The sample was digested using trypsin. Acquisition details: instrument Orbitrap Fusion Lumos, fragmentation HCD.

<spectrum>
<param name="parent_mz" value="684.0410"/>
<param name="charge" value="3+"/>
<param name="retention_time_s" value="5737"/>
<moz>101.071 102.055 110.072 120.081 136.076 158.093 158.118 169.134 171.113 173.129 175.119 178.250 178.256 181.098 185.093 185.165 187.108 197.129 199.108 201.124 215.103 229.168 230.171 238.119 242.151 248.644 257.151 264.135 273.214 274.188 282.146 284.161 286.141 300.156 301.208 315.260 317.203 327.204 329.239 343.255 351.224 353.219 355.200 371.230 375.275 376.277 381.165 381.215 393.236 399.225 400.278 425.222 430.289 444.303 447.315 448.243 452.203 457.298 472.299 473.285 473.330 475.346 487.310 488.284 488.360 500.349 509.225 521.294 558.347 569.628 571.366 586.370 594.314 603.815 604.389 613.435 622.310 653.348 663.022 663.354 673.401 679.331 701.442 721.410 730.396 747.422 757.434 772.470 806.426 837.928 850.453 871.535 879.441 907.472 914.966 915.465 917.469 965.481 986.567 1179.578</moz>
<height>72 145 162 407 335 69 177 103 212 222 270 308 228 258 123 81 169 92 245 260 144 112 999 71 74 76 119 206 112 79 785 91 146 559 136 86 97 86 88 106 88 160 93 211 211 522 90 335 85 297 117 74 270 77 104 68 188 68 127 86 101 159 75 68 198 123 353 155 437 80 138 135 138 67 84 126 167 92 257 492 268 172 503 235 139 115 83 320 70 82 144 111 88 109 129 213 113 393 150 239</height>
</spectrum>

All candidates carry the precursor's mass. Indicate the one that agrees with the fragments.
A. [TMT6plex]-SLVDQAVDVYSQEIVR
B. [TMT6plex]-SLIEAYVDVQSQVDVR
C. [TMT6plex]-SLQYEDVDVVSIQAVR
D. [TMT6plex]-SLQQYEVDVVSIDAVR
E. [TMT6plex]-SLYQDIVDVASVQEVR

C
Totals of matched b and y ions: 4 for A, 5 for B, 15 for C, 5 for D and 5 for E.

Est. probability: 0.99
Marked peaks:
230.171,whole tag
558.347,b3
965.481,b6
136.076,immonium Y
772.470,y7
175.119,y1
430.289,b2
673.401,y6
1179.578,b8
721.410,b4
986.567,y9
102.055,immonium E
850.453,b5
586.370,y5
871.535,y8
317.203,b1
473.285,y4
274.188,y2
101.071,immonium Q
158.093,y1-NH3